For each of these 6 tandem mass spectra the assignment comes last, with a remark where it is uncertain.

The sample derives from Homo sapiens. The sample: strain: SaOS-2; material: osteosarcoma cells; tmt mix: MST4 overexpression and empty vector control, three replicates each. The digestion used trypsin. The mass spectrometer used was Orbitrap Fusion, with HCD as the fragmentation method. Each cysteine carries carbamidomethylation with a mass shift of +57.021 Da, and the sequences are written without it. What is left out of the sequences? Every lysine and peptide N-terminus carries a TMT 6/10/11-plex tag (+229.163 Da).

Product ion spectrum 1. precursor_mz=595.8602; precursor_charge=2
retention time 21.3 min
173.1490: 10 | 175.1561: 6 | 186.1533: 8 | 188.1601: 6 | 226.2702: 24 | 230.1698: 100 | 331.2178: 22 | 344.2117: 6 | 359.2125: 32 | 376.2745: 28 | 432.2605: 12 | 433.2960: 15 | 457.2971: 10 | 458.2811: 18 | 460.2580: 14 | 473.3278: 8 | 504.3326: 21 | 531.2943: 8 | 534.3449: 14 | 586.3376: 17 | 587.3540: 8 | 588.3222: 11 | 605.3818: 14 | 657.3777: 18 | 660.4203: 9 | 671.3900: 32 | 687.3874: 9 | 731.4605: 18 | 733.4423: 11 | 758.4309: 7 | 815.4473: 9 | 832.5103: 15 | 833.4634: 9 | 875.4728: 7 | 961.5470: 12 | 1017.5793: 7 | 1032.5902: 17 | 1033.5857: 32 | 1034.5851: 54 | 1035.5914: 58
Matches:
- TEAGVQK (prob. 0.85)
- other (prob. 0.15)
Ions assigned: 230.1698 tag ion, 376.2745 y1, 331.2178 b1, 504.3326 y2, 731.4605 y5, 460.2580 b2, 432.2605 a2, 588.3222 b4, 660.4203 y4, 687.3874 b5, 815.4473 b6, 531.2943 b3, 587.3540 p-NH3++

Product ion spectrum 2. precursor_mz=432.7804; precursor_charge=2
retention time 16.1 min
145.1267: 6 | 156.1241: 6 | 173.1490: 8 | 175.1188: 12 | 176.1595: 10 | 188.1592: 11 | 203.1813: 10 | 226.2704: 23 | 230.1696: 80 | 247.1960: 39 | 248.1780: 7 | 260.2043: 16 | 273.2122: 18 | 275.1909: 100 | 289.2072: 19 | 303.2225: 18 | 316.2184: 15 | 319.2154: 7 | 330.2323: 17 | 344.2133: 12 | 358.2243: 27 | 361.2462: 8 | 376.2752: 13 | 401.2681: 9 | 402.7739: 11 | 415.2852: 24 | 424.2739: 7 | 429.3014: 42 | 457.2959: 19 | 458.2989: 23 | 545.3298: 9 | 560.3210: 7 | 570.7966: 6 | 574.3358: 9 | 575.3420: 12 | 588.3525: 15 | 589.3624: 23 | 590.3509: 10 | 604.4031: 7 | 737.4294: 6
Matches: unknown

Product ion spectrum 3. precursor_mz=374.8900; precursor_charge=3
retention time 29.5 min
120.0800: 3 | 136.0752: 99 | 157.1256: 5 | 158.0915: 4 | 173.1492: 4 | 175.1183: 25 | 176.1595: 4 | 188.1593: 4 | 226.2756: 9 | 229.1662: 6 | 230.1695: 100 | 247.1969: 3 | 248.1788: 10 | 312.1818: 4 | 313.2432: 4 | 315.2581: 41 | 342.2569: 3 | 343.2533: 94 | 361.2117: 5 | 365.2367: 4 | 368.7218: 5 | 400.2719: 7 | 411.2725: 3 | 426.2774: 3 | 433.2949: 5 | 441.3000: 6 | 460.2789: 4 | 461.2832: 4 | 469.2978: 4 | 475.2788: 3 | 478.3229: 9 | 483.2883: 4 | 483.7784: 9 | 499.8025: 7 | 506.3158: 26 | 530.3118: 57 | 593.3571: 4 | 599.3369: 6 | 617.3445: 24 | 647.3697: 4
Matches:
- LYSRAQR (prob. 0.40)
- other (prob. 0.60)
Ions assigned: 230.1695 tag ion, 136.0752 imm. Y, 343.2533 b1, 530.3118 y4, 315.2581 a1, 506.3158 b2, 175.1183 y1, 617.3445 y5, 478.3229 a2, 599.3369 y5-H2O, 158.0915 y1-NH3

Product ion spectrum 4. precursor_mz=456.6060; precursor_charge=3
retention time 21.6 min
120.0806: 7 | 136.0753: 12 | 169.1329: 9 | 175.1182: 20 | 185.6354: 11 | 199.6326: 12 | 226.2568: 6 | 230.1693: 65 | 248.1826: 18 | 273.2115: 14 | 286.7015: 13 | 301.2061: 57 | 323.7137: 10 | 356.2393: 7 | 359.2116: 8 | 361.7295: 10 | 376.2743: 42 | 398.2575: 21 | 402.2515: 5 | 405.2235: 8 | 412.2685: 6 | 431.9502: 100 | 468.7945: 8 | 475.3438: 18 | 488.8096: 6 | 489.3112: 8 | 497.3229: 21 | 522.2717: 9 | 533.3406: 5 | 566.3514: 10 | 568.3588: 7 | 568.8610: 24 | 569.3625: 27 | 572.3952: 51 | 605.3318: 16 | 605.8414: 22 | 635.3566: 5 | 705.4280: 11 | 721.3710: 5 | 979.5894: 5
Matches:
- EYISNKR (prob. 0.40)
- other (prob. 0.60)
Ions assigned: 230.1693 tag ion, 175.1182 y1, 136.0753 imm. Y, 323.7137 y3++, 522.2717 b2, 359.2116 b1, 635.3566 b3

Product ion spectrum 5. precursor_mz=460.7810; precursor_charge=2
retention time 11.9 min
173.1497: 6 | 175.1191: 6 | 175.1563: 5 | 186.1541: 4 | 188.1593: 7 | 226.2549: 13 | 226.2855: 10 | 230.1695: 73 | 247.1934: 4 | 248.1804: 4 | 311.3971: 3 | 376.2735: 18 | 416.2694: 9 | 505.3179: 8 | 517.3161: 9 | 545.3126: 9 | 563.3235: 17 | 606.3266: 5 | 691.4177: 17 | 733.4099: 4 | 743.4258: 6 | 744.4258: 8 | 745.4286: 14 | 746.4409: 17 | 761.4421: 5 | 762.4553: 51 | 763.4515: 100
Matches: no confident match

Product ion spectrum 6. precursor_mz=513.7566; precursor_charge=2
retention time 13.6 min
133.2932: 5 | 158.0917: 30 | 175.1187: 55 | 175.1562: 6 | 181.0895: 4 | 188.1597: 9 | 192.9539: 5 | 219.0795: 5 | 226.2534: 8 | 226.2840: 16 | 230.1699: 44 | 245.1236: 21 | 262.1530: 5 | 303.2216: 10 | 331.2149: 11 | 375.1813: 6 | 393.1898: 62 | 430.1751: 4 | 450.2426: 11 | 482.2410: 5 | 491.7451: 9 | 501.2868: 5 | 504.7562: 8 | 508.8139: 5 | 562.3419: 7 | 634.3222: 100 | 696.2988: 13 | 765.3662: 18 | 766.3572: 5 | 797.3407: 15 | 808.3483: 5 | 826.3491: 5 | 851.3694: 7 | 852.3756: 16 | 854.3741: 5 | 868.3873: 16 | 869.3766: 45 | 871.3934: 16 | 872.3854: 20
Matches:
- TTSDMSR (prob. 0.60)
- other (prob. 0.40)
Ions assigned: 634.3222 b4, 393.1898 y3, 175.1187 y1, 230.1699 tag ion, 158.0917 y1-NH3, 245.1236 y2-NH3, 765.3662 b5, 696.2988 y6, 331.2149 b1, 303.2216 a1, 504.7562 p-H2O++, 375.1813 y3-H2O, 262.1530 y2, 501.2868 b3-H2O, 219.0795 int MS